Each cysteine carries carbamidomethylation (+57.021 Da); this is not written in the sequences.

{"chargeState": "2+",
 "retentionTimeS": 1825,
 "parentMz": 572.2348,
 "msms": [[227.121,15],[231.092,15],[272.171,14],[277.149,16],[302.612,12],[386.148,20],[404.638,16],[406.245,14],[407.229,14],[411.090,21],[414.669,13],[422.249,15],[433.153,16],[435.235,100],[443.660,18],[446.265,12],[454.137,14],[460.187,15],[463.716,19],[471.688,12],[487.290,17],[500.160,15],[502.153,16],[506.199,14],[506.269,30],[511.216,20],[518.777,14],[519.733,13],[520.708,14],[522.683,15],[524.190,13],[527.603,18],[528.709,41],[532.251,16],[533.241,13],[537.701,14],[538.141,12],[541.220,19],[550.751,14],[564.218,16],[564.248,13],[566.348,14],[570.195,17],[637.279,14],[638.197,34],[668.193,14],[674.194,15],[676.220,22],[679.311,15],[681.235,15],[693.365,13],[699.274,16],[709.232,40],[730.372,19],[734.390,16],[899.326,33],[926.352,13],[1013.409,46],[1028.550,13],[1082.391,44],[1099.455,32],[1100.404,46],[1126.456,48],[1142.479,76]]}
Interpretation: not identified
Precursor neutral mass: 1142.455 Da

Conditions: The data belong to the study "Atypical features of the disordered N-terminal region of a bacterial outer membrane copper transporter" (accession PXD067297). The analysed material came from Caulobacter vibrioides NA1000. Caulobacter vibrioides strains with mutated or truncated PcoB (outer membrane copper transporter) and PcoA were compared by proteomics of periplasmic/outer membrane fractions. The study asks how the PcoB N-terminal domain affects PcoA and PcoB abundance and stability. Recorded for this sample: strain: NA1000; medium: PYE. Proteins were subjected to digestion with trypsin. The instrument used was timsTOF Pro.